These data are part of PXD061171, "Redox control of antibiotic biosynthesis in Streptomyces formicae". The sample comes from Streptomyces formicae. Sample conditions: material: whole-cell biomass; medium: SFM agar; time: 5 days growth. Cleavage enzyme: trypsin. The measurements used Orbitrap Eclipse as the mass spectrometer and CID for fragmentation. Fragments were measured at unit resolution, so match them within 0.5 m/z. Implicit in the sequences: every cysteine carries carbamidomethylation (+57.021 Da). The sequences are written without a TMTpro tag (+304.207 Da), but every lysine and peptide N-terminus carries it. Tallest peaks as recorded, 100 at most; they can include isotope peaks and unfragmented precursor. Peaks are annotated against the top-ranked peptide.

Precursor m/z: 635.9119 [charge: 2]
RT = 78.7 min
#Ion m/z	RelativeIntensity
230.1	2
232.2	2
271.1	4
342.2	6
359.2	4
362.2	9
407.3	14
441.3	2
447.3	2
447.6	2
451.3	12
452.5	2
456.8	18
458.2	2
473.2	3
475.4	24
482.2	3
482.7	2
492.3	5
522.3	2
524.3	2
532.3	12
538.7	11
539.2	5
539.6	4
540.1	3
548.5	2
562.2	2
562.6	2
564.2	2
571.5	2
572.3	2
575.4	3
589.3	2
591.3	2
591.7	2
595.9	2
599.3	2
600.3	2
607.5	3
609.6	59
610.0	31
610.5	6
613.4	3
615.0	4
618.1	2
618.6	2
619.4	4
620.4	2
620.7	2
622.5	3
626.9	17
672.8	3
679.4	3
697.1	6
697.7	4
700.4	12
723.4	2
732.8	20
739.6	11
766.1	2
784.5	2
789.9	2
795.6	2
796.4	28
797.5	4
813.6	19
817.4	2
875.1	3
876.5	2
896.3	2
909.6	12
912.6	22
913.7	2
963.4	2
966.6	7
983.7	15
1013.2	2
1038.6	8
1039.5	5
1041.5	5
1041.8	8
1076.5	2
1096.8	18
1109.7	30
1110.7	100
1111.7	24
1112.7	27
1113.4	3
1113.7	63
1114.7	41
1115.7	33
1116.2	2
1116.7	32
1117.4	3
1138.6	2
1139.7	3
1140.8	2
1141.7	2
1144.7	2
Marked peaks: 271.1: y2-17, 342.2: y3-17, 359.2: y3, 362.2: b1, 441.3: y4-17, 475.4: b2, 532.3: b3, 571.5: y5, 626.9: p-18(2+), 700.4: b5, 739.6: y7, 796.4: y8, 797.5: y8+i, 813.6: b6, 909.6: y9, 912.6: b7, 913.7: b7+i, 983.7: b8, 1096.8: b9
Putative peptide: GLGPALVALR
Chance of being right: 0.99
Chemical formula: C52[13C]7H104N14[15N]2O14
Monoisotopic mass: 1269.8093 Da
Share of listed intensity explained: 24%
From protein: Uncharacterized protein (KY5_0239c, A0A291Q176)
Measured neutral mass: 1269.809 Da